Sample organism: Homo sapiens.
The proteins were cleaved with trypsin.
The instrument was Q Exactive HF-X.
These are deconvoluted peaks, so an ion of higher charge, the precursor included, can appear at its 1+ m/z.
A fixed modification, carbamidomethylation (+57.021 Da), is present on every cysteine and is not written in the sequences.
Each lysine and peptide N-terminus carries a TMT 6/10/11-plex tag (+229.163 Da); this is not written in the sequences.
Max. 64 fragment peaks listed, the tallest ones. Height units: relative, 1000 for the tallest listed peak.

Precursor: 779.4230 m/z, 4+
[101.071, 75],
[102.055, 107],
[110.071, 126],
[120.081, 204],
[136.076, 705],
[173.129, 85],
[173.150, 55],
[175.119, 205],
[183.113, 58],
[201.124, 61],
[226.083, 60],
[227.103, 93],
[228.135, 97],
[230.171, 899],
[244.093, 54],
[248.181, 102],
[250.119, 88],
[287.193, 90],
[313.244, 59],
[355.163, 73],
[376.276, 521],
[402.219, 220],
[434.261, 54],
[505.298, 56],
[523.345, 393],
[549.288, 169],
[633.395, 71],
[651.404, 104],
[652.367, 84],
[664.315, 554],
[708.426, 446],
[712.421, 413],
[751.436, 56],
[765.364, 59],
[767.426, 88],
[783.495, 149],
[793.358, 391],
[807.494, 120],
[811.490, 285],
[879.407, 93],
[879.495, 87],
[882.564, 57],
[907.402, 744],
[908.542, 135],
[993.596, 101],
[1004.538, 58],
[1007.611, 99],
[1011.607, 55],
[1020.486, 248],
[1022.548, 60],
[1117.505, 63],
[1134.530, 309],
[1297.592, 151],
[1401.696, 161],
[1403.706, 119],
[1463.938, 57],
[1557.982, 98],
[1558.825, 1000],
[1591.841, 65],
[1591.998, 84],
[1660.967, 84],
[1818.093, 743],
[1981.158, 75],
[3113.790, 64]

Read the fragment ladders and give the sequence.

The precursor at m/z 779.4230 with charge 4+ has a neutral mass of 3113.663 Da.

y ladder as read from the C-terminus, with water plus a proton (19.018) as the base:
y1 376.276: +357.258 = K(+229.16)
y2 523.345: +147.069 = F
y3 651.404: +128.059 = Q
y4 708.426: +57.022 = G
y5 807.494: +99.068 = V
y6 908.542: +101.048 = T
y7 1007.611: +99.069 = V
y9 1463.938: +456.327 = a gap, perhaps K(+229.16) + V
y10 1591.998: +128.060 = Q
y12 1818.093: +226.095 = a gap, perhaps E + P
y13 1981.158: +163.065 = Y
The gap from the last y ion to the whole peptide (MH+) is 1133.51, which corresponds to a gap, left open

b ions: N-terminus first, starting mass one proton (1.007):
b1 287.193: +286.186 = G with the terminal +229.16
b2 402.219: +115.026 = D
b3 549.288: +147.069 = F
b4 664.315: +115.027 = D
b5 793.358: +129.043 = E
b6 907.402: +114.044 = N
b7 1020.486: +113.084 = L/I
b8 1134.530: +114.044 = N
b9 1297.592: +163.062 = Y

Putting the steps together: GDFDENLNY(226.095 Da)Q(456.327 Da)VTVGQFK. This is not a full sequence. Leu and Ile weigh the same, so both are written L.

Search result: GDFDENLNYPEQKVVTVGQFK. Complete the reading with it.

Gap 226.095 -> PE (226.095)
Gap 456.327 -> K(+229.16)V (456.326)
The whole peptide comes to 3113.664 Da, against 3113.663 measured.

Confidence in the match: near certain, 99%
Peak assignments: 376.276 = y_1 | 523.345 = y_2 | 651.404 = y_3 | 708.426 = y_4 | 807.494 = y_5 | 908.542 = y_6 | 1007.611 = y_7 | 1463.938 = y_9 | 1591.998 = y_10 | 1818.093 = y_12 | 1981.158 = y_13 | 287.193 = b_1 | 402.219 = b_2 | 549.288 = b_3 | 664.315 = b_4 | 793.358 = b_5 | 907.402 = b_6 | 1020.486 = b_7 | 1134.530 = b_8 | 1297.592 = b_9 | 633.395 = y_3-H2O | 1117.505 = b_8-NH3 | 765.364 = a_5 | 879.407 = a_6 | 173.129 = int VT-CO | 183.113 = int VT-H2O | 201.124 = int VT | 226.083 = int EN-H2O | 227.103 = int PE | 228.135 = int NL | 244.093 = int EN | 355.163 = int PEQ | 712.421 = int PEQK | 811.490 = int PEQKV | 101.071 = immonium Q | 102.055 = immonium E | 120.081 = immonium F | 136.076 = immonium Y | 230.171 = intact tag